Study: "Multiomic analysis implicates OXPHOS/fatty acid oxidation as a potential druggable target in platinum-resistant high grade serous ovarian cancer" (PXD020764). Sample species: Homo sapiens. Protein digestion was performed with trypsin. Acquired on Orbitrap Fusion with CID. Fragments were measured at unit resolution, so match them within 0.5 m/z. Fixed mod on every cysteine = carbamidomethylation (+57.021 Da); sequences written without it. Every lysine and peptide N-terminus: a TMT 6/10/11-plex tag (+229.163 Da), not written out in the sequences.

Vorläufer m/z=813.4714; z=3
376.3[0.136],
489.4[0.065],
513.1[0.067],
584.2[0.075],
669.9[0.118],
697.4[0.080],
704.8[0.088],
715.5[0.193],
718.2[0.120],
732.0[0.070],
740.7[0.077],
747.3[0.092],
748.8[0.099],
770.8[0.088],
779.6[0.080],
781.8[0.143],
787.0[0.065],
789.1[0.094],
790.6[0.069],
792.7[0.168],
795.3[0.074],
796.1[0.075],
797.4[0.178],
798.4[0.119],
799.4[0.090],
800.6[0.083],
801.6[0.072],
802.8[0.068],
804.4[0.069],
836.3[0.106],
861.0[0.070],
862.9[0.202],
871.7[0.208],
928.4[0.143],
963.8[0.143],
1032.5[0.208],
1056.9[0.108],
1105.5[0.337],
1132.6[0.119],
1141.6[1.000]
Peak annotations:
y1 +K 376.3
y2 +L 489.4
y5 +ASA 718.2
y12++ 747.3
y14++ +TF 871.7
y16++ +AL 963.8
y17++ +W 1056.9
b2 +PW 513.1
b3 +A 584.2
b4 +L 697.4
b7 +TFS 1032.5
b12++ 797.4
b13++ +Q 861.0
b10++ or y17+++ 704.8
y15++ or b6-NH3 928.4
Interpretation: PWALTFSYGRALQASALK
Estimated probability: 0.99
Modifications: only the fixed ones | Chemical formula: C109[13C]8H182N26[15N]2O28 | Precursor error: +1.5 ppm | Matched intensity: 33% | Cleavages seen: 10 of 17 | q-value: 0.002 | Observed mass: 2437.392 Da